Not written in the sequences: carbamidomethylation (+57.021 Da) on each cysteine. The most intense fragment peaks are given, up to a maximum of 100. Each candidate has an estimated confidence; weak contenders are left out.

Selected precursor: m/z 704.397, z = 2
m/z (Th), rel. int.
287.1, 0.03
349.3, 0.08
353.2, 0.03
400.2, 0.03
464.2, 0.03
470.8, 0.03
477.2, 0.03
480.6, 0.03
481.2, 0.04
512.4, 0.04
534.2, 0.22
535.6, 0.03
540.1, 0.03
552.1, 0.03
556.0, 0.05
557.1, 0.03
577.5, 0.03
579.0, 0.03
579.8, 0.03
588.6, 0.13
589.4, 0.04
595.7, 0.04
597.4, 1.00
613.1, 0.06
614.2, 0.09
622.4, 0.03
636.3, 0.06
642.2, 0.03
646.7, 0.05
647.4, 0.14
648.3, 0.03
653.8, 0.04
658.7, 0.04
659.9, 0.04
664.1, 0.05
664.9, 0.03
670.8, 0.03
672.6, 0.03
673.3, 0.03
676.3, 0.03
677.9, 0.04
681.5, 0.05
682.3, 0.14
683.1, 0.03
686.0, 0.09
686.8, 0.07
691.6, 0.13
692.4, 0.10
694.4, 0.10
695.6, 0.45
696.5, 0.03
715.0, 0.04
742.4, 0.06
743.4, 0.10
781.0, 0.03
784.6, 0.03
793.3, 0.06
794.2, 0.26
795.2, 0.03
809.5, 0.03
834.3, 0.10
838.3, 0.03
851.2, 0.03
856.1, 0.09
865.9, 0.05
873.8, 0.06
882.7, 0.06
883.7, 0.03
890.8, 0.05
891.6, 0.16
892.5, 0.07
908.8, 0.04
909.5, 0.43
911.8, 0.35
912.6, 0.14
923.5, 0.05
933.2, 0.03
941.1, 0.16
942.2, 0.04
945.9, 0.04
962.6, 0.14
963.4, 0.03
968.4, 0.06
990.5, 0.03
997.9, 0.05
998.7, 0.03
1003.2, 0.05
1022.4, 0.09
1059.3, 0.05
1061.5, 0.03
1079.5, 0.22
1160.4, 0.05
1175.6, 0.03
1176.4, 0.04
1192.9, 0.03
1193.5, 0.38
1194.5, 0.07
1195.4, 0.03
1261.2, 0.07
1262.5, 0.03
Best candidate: TINGLDFIGKTTK
Certainty: 99%
Modified residues: none
Elemental formula: C63H106N16O20
Matched intensity: 44%
Bond coverage: 8 of 12
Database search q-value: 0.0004
Species: Trichococcus patagoniensis
Order not fixed by the main ion series: T1-I2, K10-K13
Peak assignments: 477.2 is y4 | 481.2 is b5-H2O | 534.2 is y5 | 597.4 is y11++ | 614.2 is b6 | 647.4 is y6 | 648.3 is y6 M+1 | 695.6 is parent-H2O++ | 743.4 is b7-H2O | 794.2 is y7 | 795.2 is y7 M+1 | 909.5 is y8 | 1022.4 is y9 | 1061.5 is y10-H2O | 1079.5 is y10 | 1193.5 is y11 | 1194.5 is y11 M+1

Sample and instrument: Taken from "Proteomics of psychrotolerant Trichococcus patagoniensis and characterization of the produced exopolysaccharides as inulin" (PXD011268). The sample material stems from Trichococcus patagoniensis. Experimental condition: strain: DSM 18806T; material: cells; treatment: growth at 30 °C; extract: French press lysate, in-gel tryptic digest; fraction: gel slice c. Proteins were subjected to digestion with trypsin. Fragmentation by CID; spectra measured on LTQ Orbitrap. The fragment scans are low resolution (about ±0.5 m/z).